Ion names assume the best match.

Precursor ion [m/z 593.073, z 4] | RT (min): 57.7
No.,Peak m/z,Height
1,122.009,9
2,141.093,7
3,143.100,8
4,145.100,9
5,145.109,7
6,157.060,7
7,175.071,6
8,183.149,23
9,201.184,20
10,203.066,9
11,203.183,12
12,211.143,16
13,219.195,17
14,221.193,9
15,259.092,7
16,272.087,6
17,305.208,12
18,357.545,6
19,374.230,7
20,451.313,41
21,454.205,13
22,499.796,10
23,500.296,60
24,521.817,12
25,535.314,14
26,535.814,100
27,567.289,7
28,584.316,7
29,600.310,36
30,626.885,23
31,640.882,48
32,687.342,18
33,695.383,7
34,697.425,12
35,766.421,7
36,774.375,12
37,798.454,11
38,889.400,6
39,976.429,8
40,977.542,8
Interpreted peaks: y1+ (451.313) | y2+ (600.310) | y3+ (687.342) | y4+ (774.375) | y5+ (889.400) | y6+ (976.429) | b1+ (454.205) | b2+ (567.289) | b3++ (500.296) | b4++ (535.814) | b6++ (640.882) | b7++ (697.425) | b9++ (798.454) | int(SS-H2O) (157.060) | int(SS) (175.071) | int(PI-CO) (183.149) | int(SD) (203.066) | int(PI) (211.143) | intact tag (305.208)
Shortlist:
#1 (itraq8)-C(mmts)LK(itraq8)APILSDSSC(mmts)K(itraq8) (very high)
Modifications: an iTRAQ 8-plex tag on the N-terminus, methylthio (MMTS) blocking on C1, an iTRAQ 8-plex tag on K3, methylthio (MMTS) blocking on C12 and an iTRAQ 8-plex tag on K13
Theoretical neutral mass: 2368.2755 Da
Intensity explained: 68%
Backbone bonds with an ion: 11 of 12
Protein match: Serine protease 1 (PRSS1, P00760)

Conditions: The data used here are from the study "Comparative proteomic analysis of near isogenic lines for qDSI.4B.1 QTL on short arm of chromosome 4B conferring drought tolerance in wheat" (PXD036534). The sample analysed here came from Triticum aestivum. Conditions of this sample: strain: near-isogenic line pair qDSI.4B.1-8; material: flag leaf; time: 7 days after anthesis; fraction: 8. Proteins were cut into peptides with trypsin. Mass spectrometer: Q Exactive HF.